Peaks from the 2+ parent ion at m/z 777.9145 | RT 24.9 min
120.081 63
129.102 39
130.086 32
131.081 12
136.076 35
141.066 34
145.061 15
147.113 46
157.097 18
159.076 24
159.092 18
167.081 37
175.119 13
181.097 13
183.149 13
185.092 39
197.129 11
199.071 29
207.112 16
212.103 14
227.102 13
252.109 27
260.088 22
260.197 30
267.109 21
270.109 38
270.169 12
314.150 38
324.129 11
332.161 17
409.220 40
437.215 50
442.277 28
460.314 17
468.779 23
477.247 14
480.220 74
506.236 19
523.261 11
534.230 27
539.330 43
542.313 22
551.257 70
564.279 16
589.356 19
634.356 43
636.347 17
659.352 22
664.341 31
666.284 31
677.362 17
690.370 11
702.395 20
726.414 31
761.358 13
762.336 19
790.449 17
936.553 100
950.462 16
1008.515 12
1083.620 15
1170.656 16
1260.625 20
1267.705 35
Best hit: ASEPSFPLHESILK (99%)
Error: +3.5 ppm
Share of listed intensity explained: 44%
From protein: Lamina-associated polypeptide 2, isoforms alpha/zeta (Tmpo, Q61033)
Protein positions: 486-499
Species: Mus musculus
Peptide ends: one end was not made by the enzyme
Order taken from the database: A1-S2, P7-L8, S11-I12
Marked peaks: 147.113 (y_1), 260.197 (y_2), 460.314 (y_4), 589.356 (y_5), 726.414 (y_6), 936.553 (y_8), 468.779 (y_8++), 1083.620 (y_9), 542.313 (y_9++), 1170.656 (y_10), 1267.705 (y_11), 634.356 (y_11++), 159.076 (b_2), 129.102 (y_1-H2O), 130.086 (y_1-NH3), 690.370 (y_12-NH3++), 141.066 (b_2-H2O), 270.109 (b_3-H2O), 131.081 (a_2), 314.150 (internal PSF-H2O), 332.161 (internal PSF), 477.247 (internal PLHE), 564.279 (internal PLHES), 677.362 (internal PLHESI), 120.081 (F immonium)

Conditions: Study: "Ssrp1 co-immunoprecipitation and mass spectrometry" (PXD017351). The analysed material came from Mus musculus. Experimental condition: strain: E14 embryonic stem cells; material: cells; treatment: bait: 3HA-Ssrp1; extract: anti-HA immunoprecipitation. Enzyme: trypsin. Fragmentation by HCD; spectra measured on Q Exactive.